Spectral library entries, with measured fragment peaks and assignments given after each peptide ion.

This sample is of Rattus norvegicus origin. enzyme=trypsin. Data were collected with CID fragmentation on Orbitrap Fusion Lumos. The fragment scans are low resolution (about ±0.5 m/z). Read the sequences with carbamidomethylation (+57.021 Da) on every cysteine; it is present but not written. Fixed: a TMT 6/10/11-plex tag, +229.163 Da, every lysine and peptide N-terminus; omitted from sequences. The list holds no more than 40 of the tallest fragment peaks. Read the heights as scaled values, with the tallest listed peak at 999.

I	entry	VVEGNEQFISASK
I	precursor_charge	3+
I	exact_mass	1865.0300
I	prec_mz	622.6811
|mz|Rel. Int.|Annotation|
|:-:|:-:|:-:|
|230.2|33||
|329.2|25|b_1|
|376.3|449|y_1|
|377.3|59|y_1 M+1|
|427.3|37||
|428.3|24|b_2|
|429.4|52|b_6^2|
|463.3|603|y_2|
|464.3|119|y_2 M+1|
|484.6|28||
|493.4|129|b_7^2|
|516.3|43|y_3-H2O|
|534.4|176|y_3|
|535.3|48|y_3 M+1|
|552.9|25||
|557.2|26||
|558.2|52||
|567.0|999|b_8^2|
|567.9|50||
|591.3|466||
|601.7|45||
|603.3|106|y_4-H2O|
|604.4|33||
|609.6|25||
|610.8|144||
|611.7|27||
|614.1|41||
|658.1|246|b_10-H2O^2|
|667.1|379|b_10^2|
|693.3|507|b_11-H2O^2|
|693.9|601||
|702.6|148|b_11^2|
|732.1|54||
|734.5|70|y_5|
|736.9|46|b_12-H2O^2|
|746.2|796|b_12^2|
|985.5|107|b_7|
|986.5|62|b_7 M+1|
|1132.5|93|b_8|
|1133.6|52|b_8 M+1|
$$$$
Confidence: confident